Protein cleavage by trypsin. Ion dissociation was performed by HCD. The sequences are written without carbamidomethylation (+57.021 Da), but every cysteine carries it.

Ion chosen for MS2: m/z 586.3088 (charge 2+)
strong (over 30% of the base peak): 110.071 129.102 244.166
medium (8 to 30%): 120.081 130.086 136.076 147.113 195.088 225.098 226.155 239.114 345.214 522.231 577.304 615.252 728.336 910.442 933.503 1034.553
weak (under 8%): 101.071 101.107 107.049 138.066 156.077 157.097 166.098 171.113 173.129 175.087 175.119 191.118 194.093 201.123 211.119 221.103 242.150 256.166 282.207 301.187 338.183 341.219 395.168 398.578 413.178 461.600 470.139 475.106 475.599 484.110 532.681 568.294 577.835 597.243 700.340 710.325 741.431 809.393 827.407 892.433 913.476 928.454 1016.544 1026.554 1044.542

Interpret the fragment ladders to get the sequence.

With m/z 586.3088 and charge 2+, the precursor has a neutral mass of 1170.603 Da.

y ions in order from the C-terminus, measured from water plus a proton (19.018):
y1 147.113: +128.095 = K
y2 244.166: +97.053 = P
y3 345.214: +101.048 = T
y ion 933.503: +588.289 = an unread stretch
y ion 1034.553: +101.050 = T
Intact peptide (MH+) less the final y ion: 137.06 = H

The b ions, taken from the N-terminus, build up from a proton (1.007):
b2 239.114: +238.107 = a gap that fits H + T (order open)
b4 413.178: +174.064 = a mass that would fit S + S
b ion 615.252: +202.074 = a gap that fits A + M, or D + S (order open)
b ion 728.336: +113.084 = L/I
b ion 827.407: +99.071 = V
b ion 928.454: +101.047 = T
From the end of the b ladder to the whole peptide (MH+, less water): 225.15 = a gap that fits K + P (order open)

These singly charged ions give only part of the sequence: HT[174.064 Da][202.074 Da]LVTPK. Mass does not tell L from I, so L stands for either.

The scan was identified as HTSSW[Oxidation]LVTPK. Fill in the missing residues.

The gap of 174.064 is SS, calculated 174.064.
The gap of 202.074 is W[Oxidation], calculated 202.074.
Peptide mass: 1170.603 Da (calculated).

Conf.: 0.90
Ions assigned:
| m/z | ion |
|---|---|
| 101.11 | immonium K |
| 110.07 | immonium H |
| 129.10 | y1-H2O+ |
| 130.09 | y1-NH3+ |
| 147.11 | y1+ |
| 173.13 | internal VT-CO |
| 201.12 | internal VT |
| 211.12 | a2+ |
| 221.10 | b2-H2O+ |
| 226.16 | y2-H2O+ |
| 239.11 | b2+ |
| 244.17 | y2+ |
| 345.21 | y3+ |
| 395.17 | b4-H2O+ |
| 413.18 | b4+ |
| 577.30 | parent-H2O++ |
| 597.24 | b5-H2O+ |
| 615.25 | b5+ |
| 700.34 | a6+ |
| 710.33 | b6-H2O+ |
| 728.34 | b6+ |
| 741.43 | y6-H2O+ |
| 809.39 | b7-H2O+ |
| 827.41 | b7+ |
| 910.44 | b8-H2O+ |
| 928.45 | b8+ |
| 933.50 | y8+ |
| 1016.54 | y9-H2O+ |
| 1034.55 | y9+ |